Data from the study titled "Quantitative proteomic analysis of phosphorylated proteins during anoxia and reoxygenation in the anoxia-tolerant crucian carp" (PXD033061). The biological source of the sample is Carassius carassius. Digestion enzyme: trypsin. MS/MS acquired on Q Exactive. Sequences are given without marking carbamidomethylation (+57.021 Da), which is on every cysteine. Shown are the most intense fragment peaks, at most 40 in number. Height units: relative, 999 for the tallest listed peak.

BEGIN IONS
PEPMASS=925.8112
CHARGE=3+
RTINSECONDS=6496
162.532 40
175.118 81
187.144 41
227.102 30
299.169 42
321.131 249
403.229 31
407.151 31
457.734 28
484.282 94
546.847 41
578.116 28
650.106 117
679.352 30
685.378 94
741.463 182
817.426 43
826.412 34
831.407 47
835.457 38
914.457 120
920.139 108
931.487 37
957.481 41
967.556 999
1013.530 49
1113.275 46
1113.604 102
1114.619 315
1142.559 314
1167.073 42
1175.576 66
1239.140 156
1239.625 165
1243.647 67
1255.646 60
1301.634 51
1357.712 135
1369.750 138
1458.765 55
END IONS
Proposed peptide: NALKQETEVELYNEFPEPIKLDR
ID confidence: secure
Modified residues: none | Monoisotopic mass: 2774.4127 Da | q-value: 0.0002 | Precursor neutral mass: 2774.412 Da
Fragment assignments: 175.118 (y1) | 227.102 (internal PE) | 299.169 (b3) | 403.229 (y3) | 457.734 (b8^2+) | 484.282 (y8^2+) | 679.352 (y11^2+) | 741.463 (y6) | 817.426 (y13^2+) | 831.407 (b14^2+) | 914.457 (b8) | 920.139 (prec-NH3^3+) | 931.487 (y15^2+) | 967.556 (y8) | 1013.530 (b9) | 1114.619 (y9) | 1142.559 (b10) | 1239.140 (y20^2+) | 1243.647 (y10) | 1255.646 (b11) | 1357.712 (y11)